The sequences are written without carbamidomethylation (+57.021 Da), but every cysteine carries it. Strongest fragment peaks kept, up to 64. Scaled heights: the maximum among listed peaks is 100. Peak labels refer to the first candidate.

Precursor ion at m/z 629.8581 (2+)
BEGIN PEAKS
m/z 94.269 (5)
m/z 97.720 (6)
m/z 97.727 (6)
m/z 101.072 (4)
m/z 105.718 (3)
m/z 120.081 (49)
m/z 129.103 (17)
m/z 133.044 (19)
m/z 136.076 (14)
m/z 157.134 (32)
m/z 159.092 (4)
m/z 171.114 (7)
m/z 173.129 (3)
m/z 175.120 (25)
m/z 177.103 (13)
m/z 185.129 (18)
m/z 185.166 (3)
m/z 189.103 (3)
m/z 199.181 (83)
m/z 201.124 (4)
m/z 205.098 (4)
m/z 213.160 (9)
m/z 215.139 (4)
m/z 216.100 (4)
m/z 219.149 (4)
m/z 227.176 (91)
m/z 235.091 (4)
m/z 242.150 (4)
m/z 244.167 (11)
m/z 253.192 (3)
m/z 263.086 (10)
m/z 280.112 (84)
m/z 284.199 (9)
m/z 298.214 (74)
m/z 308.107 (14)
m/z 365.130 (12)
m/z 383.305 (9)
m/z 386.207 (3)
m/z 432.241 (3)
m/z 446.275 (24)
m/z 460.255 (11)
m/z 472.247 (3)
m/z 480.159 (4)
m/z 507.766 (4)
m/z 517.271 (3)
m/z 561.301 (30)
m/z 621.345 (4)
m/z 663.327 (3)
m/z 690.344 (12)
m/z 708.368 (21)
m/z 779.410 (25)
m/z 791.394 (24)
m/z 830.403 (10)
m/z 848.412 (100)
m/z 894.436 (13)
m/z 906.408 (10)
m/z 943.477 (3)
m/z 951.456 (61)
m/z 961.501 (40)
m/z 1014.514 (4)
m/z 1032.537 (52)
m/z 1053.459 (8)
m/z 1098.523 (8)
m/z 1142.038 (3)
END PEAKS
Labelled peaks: 175.120 y1, 446.275 y4, 561.301 y5, 690.344 y6, 791.394 y7, 848.412 y8, 961.501 y9, 1032.537 y10, 227.176 b2, 298.214 b3, 830.403 y8-18, 472.247 y9-18^2, 507.766 y10-18^2, 199.181 a2, 621.345 prec-17^2, 157.134 LA-28 internal, 171.114 IG internal, 185.129 LA internal, 215.139 TL internal, 242.150 AIG internal
Peptide: LLAIGTEDGTLR
ID confidence: 99%
Elemental formula: C54H95N15O19; Calculated mass: 1257.6929 Da; Bond coverage: 8 of 11; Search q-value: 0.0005; Taxon: Nematostella vectensis

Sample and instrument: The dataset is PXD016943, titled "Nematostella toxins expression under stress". Species of origin: Nematostella vectensis. The sample: material: whole polyps (3 females pooled); strain: North Carolina population; treatment: control (20 °C, normal conditions). The enzyme used for digestion was trypsin. Peptides were fragmented with HCD and the spectra were recorded on Q Exactive.